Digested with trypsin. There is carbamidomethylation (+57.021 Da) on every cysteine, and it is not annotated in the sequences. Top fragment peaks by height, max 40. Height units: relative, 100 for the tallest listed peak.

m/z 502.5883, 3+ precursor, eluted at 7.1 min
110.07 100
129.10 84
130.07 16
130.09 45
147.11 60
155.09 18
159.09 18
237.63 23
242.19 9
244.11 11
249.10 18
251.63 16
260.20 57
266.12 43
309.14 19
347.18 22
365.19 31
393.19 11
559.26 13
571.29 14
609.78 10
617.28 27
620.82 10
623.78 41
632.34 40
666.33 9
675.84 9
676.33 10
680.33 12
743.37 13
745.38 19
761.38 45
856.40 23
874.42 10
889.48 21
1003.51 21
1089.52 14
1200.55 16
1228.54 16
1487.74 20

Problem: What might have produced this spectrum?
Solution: {"HQVHDKEGWELK": "very strong"}

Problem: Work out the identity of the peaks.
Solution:
147.11	y1
260.20	y2
632.34	y5
761.38	y6
889.48	y7
571.29	y9^2
620.82	y10^2
266.12	b2
365.19	b3
251.63	b4^2
617.28	b5
309.14	b5^2
874.42	b7
559.26	b9^2
623.78	b10^2
680.33	b11^2
129.10	y1-H2O
130.09	y1-NH3
242.19	y2-H2O
743.37	y6-H2O
675.84	y11-H2O^2
676.33	y11-NH3^2
249.10	b2-NH3
347.18	b3-H2O
856.40	b7-H2O
1228.54	b10-H2O
244.11	internal GW
159.09	imm(W)

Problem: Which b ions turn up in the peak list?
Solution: b2, b3, b4, b5, b7, b9, b10 and b11.

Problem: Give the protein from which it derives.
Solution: Methylenetetrahydrofolate dehydrogenase [NAD(+)] (SMACR_00239, A0A8S9A912), residues 276 to 287.

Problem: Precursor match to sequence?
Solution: Calculated m/z: 502.5880; error: +0.5 ppm.

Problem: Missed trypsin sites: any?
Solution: 1 (after K6).